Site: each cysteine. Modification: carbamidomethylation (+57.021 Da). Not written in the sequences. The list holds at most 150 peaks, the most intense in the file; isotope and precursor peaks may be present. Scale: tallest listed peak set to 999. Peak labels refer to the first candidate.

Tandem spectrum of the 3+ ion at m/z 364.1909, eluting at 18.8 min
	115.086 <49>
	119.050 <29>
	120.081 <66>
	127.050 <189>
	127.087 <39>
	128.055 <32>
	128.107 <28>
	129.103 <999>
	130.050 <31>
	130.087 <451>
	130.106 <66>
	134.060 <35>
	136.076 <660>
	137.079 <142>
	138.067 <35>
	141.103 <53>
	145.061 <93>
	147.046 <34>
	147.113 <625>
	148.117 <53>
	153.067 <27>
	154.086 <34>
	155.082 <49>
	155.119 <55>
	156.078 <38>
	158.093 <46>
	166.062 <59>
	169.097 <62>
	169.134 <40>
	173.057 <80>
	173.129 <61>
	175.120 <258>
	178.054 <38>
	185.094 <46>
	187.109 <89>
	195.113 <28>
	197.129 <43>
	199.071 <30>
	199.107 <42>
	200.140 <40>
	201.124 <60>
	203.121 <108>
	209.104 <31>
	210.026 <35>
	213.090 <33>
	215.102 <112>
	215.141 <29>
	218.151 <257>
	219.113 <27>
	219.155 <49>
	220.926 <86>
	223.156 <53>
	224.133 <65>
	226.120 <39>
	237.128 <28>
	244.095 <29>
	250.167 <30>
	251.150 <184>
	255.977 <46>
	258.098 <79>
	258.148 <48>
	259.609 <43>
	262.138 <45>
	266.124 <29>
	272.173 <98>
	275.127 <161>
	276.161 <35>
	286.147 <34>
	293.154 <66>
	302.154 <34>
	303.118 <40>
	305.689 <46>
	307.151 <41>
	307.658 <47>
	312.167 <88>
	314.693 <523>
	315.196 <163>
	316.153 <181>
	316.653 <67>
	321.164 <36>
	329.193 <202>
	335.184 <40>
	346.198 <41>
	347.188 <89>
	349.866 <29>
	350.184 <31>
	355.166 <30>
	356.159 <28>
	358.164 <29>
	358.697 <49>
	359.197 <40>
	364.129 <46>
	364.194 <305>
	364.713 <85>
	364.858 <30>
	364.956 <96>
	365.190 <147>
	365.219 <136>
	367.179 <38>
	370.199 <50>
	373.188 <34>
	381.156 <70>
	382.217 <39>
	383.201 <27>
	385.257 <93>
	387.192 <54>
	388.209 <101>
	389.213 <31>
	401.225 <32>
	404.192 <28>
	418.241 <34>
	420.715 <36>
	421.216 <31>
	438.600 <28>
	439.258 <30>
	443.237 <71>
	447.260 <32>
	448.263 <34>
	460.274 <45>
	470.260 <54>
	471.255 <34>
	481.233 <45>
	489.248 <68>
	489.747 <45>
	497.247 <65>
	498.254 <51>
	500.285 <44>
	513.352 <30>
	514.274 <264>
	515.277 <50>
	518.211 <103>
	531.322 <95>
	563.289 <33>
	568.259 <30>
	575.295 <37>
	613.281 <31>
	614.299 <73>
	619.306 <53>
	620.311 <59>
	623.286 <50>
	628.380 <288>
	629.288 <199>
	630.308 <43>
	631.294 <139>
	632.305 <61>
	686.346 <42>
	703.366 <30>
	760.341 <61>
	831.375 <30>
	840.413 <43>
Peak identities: 129.103 is y1-H2O | 130.087 is y1-NH3 | 130.106 is y1-H2O isotope | 147.113 is y1 | 148.117 is y1 isotope | 200.140 is y2-H2O | 201.124 is y2-NH3 | 218.151 is y2 | 219.155 is y2 isotope | 223.156 is a2 | 251.150 is b2 | 307.151 is b5-H2O²⁺ | 316.153 is b5²⁺ | 316.653 is b5²⁺ isotope | 347.188 is y3 | 364.194 is p³⁺ | 370.199 is b3-H2O | 388.209 is b3 | 389.213 is b3 isotope | 420.715 is y7²⁺ | 421.216 is y7²⁺ isotope | 460.274 is y4 | 489.248 is y8²⁺ | 489.747 is y8²⁺ isotope | 518.211 is internal HHQD | 575.295 is y5 | 613.281 is b5-H2O | 631.294 is b5 | 686.346 is y6-NH3 | 703.366 is y6 | 840.413 is y7
Potential peptides:
1. LHHQDIEAK (probable, 90%)
Modified residues: none
Calculated monoisotopic mass: 1089.5567 Da
Error: -5.3 ppm
Matched intensity: 34%
Cleavages seen: 8 of 8
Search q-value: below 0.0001
Precursor neutral mass: 1089.551 Da
Residues the ladder does not order: none

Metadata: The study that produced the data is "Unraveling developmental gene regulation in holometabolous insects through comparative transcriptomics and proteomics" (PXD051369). The biological material was derived from Bombyx mori. Recorded for this sample: material: whole animal; time: pupa, day 3 post-pupation; stage: pupa. Enzyme: trypsin. The mass spectrometer used was Orbitrap Exploris 480, with HCD as the fragmentation method.